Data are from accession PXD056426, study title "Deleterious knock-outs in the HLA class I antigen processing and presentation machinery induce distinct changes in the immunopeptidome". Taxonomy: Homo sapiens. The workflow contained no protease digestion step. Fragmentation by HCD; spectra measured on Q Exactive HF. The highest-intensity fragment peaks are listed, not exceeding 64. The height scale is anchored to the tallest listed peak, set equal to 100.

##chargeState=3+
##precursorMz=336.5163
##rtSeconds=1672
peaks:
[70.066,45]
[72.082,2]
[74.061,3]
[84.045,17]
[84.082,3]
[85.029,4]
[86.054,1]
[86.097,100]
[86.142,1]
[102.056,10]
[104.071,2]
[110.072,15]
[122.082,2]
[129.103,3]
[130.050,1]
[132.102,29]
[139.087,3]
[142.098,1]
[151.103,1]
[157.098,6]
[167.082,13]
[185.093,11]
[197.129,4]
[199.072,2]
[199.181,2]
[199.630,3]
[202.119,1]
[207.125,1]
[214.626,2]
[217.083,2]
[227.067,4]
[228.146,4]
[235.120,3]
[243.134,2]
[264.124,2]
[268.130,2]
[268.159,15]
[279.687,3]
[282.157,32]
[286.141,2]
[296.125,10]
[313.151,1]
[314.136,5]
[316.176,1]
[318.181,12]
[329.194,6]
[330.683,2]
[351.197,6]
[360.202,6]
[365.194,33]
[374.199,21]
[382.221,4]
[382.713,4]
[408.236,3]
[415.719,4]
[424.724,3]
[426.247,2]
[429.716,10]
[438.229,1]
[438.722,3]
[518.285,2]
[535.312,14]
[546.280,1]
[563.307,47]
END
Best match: RATPHPSEL, 99%
PTMs: none; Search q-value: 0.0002; Source protein: Protein scribble homolog (SCRIB, Q14160); Residues: 473-481; Protein's organism: Homo sapiens; Neutral mass: 1006.527 Da; Stretches of unproven order: R1-A2
Fragment annotation: 132.10 (y1 +L) | 228.15 (b2 +RA) | 329.19 (b3 +T) | 426.25 (b4 +P) | 563.31 (b5 +H) | 282.16 (b5^2) | 330.68 (b6^2 +P) | 374.20 (b7^2 +S) | 438.72 (b8^2 +E) | 243.13 (y2-H2O) | 408.24 (b4-H2O) | 546.28 (b5-NH3) | 365.19 (b7-H2O^2) | 429.72 (b8-H2O^2) | 535.31 (a5) | 157.10 (internal PS-CO) | 167.08 (internal PS-H2O) | 185.09 (internal PS) | 199.07 (internal SE-H2O) | 207.13 (internal PH-CO) | 217.08 (internal SE) | 235.12 (internal PH) | 296.13 (internal PSE-H2O) | 314.14 (internal PSE) | 70.07 (immonium P) | 74.06 (immonium T) | 84.05 (immonium E-H2O) | 86.10 (immonium L/I) | 102.06 (immonium E) | 110.07 (immonium H)